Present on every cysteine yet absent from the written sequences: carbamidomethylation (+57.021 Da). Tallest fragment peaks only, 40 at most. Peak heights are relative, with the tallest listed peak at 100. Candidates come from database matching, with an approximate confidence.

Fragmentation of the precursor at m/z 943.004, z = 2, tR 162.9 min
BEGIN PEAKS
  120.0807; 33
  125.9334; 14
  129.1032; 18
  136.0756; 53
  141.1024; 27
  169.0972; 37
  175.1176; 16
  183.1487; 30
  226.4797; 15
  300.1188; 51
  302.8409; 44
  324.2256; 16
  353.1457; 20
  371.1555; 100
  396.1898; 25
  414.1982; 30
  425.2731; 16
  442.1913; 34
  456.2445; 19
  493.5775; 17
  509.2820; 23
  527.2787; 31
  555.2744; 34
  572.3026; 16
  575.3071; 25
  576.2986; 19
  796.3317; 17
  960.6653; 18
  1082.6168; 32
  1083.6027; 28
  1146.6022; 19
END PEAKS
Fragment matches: y5+ 575.3071, y10+ 1146.6022, b2+ 169.0972, b4+ 371.1555, b5+ 442.1913, b6+ 555.2744, y1-H2O+ 129.1032, b4-H2O+ 353.1457, a2+ 141.1024, a5+ 414.1982, a6+ 527.2787, internal PSD 300.1188, internal PII 324.2256, internal PIIT 425.2731
Ranked matches:
- APSDAILAPIITM(+15.99)IAEDK, 0.90
Chemical formula: C83H141N19O28S
Calculated mass: 1883.9914 Da
Share of listed intensity explained: 52%
Bond coverage: 6 of 17
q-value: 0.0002
Taxon: Proteus mirabilis

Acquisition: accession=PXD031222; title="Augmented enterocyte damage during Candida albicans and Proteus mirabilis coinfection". The study covers Candida albicans and Proteus mirabilis HI4320. Experimental condition: strain: HI4320; medium: KBM cell culture medium; treatment: none (unconditioned medium); time: 5 h. The protease here was trypsin. Instrument of acquisition: Q Exactive HF.